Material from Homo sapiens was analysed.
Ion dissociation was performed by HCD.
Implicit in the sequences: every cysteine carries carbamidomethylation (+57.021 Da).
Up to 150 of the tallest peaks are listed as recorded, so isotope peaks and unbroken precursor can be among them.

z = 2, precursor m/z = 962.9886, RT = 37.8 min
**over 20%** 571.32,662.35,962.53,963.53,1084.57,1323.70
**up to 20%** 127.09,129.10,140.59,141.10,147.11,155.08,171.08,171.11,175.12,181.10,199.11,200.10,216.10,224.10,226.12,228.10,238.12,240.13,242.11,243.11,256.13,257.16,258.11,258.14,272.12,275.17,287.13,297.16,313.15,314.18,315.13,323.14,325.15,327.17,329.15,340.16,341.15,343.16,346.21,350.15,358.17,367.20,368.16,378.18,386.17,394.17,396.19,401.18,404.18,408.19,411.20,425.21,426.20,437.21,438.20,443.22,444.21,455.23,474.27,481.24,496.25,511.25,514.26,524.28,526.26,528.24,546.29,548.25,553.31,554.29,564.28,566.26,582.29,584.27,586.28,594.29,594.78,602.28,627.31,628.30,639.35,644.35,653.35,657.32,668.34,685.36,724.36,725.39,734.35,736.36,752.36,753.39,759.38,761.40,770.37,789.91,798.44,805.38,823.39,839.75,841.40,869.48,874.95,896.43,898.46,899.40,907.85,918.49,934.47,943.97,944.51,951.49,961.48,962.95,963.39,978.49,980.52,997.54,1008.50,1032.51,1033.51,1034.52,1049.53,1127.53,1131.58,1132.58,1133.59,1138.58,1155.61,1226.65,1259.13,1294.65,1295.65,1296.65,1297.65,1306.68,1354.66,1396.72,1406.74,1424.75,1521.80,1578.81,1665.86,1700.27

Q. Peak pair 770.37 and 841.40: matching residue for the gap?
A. With a residue mass of 71.04, alanine (A) matches the gap of 71.03.

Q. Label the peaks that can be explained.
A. {"127.09": "internal GP-CO", "129.10": "y_1-H2O", "147.11": "y_1", "155.08": "internal GP", "171.11": "internal PT-CO", "181.10": "internal PT-H2O", "199.11": "internal PT", "200.10": "internal QA", "216.10": "internal SQ", "226.12": "internal PQ", "238.12": "internal GPT-H2O", "240.13": "internal PAA", "242.11": "b_3-H2O", "256.13": "internal GPT", "257.16": "y_2-H2O", "258.14": "y_2-NH3", "275.17": "y_2", "287.13": "internal ASQ", "297.16": "internal PQA", "327.17": "internal PAAS", "329.15": "b_4-H2O", "340.16": "internal NPQ", "343.16": "internal TSGP", "346.21": "y_3", "358.17": "internal AASQ", "367.20": "internal PTPA", "386.17": "b_5-H2O", "404.18": "b_5", "411.20": "internal NPQA", "425.21": "internal PQAQ", "455.23": "internal PAASQ", "474.27": "y_4", "526.26": "internal PAASQA", "554.29": "y_5-NH3", "571.32": "y_5", "584.27": "b_7-H2O", "602.28": "b_7", "653.35": "y_13-H2O^2+", "662.35": "y_13^2+", "668.34": "y_6-NH3", "685.36": "y_6", "752.36": "b_9-H2O", "761.40": "y_15^2+", "770.37": "b_9", "789.91": "y_16^2+", "798.44": "y_7", "823.39": "b_10-H2O", "841.40": "b_10", "869.48": "y_8", "874.95": "y_18-H2O^2+", "980.52": "y_9-NH3", "997.54": "y_9", "1084.57": "y_10", "1127.53": "b_13", "1138.58": "y_11-NH3", "1155.61": "y_11", "1226.65": "y_12", "1306.68": "y_13-NH3", "1323.70": "y_13", "1354.66": "b_15", "1406.74": "y_14-H2O", "1424.75": "y_14", "1521.80": "y_15", "1578.81": "y_16", "1665.86": "y_17"}

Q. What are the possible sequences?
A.
* ASTSGPTPAASQALNPQAQK	99%

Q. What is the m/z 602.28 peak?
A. For m/z 602.28, the assignment is b_7: the first 7 residues (ASTSGPT), charge 1+.

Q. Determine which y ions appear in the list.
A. y1, y2, y3, y4, y5, y6, y7, y8, y9, y10, y11, y12, y13, y14, y15, y16 and y17.

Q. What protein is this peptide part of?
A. CREB-binding protein (CREBBP, Q92793), residues 138 to 157.